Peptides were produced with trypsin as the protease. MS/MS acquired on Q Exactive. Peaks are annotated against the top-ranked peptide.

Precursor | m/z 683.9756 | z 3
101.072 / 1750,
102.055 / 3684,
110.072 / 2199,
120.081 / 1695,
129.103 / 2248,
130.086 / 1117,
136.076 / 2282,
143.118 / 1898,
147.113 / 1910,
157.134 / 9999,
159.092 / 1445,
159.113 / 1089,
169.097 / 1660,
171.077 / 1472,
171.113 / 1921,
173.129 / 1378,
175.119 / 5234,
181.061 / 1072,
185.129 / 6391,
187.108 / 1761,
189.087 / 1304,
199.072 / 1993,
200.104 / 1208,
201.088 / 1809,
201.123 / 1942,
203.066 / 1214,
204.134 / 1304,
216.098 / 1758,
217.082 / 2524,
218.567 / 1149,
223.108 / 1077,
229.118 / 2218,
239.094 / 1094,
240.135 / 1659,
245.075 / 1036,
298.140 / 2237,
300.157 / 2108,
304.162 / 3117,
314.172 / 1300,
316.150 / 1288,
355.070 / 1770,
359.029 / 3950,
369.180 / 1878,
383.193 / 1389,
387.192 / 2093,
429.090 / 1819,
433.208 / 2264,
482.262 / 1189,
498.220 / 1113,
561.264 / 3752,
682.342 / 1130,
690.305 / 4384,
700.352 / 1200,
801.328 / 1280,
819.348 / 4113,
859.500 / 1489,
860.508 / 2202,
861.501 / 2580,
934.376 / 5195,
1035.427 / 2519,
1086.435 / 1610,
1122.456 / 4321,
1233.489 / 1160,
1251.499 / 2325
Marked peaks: 101.07 is Q immonium | 102.06 is E immonium | 143.12 is int(AV-CO) | 157.13 is a2 | 159.11 is int(SV-CO) | 169.10 is int(SV-H2O) | 171.08 is int(ST-H2O) | 171.11 is int(AV) | 175.12 is y1 | 185.13 is b2 | 187.11 is int(SV) | 189.09 is int(ST) | 199.07 is int(ES-H2O) | 201.09 is int(EA) | 201.12 is int(VE-CO) | 217.08 is int(ES) | 229.12 is int(VE) | 245.08 is int(DE) | 298.14 is int(ESV-H2O) | 300.16 is int(VEA) | 304.16 is y2 | 314.17 is b3 | 316.15 is int(ESV) | 383.19 is b4-H2O | 433.21 is y3 | 482.26 is b5-H2O | 561.26 is y4 | 682.34 is b7-H2O | 690.31 is y5 | 700.35 is b7 | 819.35 is y6 | 934.38 is y7 | 1035.43 is y8 | 1122.46 is y9 | 1233.49 is y10-H2O | 1251.50 is y10
Top candidate: ALESVEAVESTDEEQEER
Chance of being right: 95%
PTMs: none; Calculated mass: 2048.9022 Da; Share of listed intensity explained: 67%; Cleavages seen: 13 of 17